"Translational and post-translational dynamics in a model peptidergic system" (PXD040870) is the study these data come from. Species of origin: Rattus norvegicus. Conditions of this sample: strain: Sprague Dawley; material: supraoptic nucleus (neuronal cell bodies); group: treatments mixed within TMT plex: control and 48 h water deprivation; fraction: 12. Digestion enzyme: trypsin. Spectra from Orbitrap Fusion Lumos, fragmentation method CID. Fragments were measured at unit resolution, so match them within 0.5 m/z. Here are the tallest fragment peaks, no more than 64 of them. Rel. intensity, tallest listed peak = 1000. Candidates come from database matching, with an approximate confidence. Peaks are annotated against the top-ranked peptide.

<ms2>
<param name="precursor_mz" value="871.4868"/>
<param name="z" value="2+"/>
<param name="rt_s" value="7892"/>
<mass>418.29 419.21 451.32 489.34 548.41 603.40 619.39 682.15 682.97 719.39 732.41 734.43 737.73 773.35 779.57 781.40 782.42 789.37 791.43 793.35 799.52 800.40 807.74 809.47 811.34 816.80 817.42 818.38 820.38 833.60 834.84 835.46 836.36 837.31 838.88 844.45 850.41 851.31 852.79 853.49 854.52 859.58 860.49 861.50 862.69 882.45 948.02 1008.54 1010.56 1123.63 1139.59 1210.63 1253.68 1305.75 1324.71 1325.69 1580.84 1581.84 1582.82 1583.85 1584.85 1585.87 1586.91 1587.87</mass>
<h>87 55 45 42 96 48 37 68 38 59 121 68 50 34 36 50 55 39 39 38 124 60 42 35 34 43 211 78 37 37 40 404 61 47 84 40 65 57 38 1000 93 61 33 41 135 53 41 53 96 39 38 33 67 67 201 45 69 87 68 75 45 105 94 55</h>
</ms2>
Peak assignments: 418.29 b1; 419.21 y3; 489.34 b2; 603.40 b3; 619.39 y5; 732.41 y6; 734.43 b4; 844.45 y7-NH3; 853.49 a5; 861.50 y7; 862.69 precursor-H2O²⁺; 1008.54 y8; 1010.56 b6; 1123.63 b7; 1139.59 y9; 1210.63 b8; 1253.68 y10; 1305.75 b9-H2O; 1324.71 y11; 1325.69 y11+i
First choice: [TMTpro]-IANMFELSLPFR (prob. 99%)
PTMs: a TMTpro tag on the N-terminus
Elemental formula: C75[13C]7H129N17[15N]2O20S
Calculated mass: 1740.9558 Da
Error: +1.9 ppm
Matched intensity: 43%
Backbone bonds with an ion: 9 of 11
Observed mass: 1740.959 Da